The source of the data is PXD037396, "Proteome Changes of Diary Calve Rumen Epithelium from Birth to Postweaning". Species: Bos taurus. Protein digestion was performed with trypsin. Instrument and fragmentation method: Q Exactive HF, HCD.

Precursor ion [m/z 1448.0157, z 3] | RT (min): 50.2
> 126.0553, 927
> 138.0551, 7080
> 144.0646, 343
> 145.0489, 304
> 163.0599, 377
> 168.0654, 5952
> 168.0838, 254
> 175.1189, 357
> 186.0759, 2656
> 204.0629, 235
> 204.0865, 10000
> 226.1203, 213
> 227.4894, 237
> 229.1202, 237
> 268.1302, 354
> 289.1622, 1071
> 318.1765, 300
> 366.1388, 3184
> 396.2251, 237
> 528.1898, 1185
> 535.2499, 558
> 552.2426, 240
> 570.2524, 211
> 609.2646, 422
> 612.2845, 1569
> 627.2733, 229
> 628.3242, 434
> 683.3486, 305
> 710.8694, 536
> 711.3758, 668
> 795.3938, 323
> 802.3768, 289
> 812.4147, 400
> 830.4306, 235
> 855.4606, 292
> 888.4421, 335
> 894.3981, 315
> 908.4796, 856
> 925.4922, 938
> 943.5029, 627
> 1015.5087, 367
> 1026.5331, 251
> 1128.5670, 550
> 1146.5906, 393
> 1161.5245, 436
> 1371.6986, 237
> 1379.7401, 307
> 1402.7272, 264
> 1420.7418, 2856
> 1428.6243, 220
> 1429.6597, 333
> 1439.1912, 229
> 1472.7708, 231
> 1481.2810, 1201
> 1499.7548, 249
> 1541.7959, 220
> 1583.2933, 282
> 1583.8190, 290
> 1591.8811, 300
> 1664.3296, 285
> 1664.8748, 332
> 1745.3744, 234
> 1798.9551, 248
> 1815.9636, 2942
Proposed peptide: IADTN(+1581.56)ITTIPQGLPPSLTELHLDGNK isolated at M+2 (confidence 0.90)
Modifications: an N-glycan of composition HexNAc3Hex6 on N5
Theoretical neutral mass: 4339.0099 Da
Matched intensity: 76%
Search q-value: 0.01
Precursor neutral mass: 4341.025 Da (M+2 peak)
Residues whose order the peaks leave open: I1-I6, P10-L13, P14-L17, E19-L20, H21-D23, G24-K26
Peak identities: 318.18: y3, 683.35: y6, 925.49: y8, 1026.53: y9, 1420.74: y13, 710.87: y13^2+, 1815.96: y17, 908.48: y17^2+, 628.32: b6, 830.43: b8, 943.50: b9, 1402.73: y13-18, 1798.96: y17-17, 711.38: b7-18, 812.41: b8-18, 138.06: ox HexNAc fragment, 144.06: ox HexNAc fragment, 168.07: ox HexNAc-2H2O, 186.08: ox HexNAc-H2O, 204.09: ox HexNAc, 366.14: ox HexHexNAc, 528.19: ox Hex2HexNAc, 1379.74: Y0^2+, 1481.28: Y1^2+, 226.12: int. PQ, 229.12: int. LD, 396.23: int. IPQG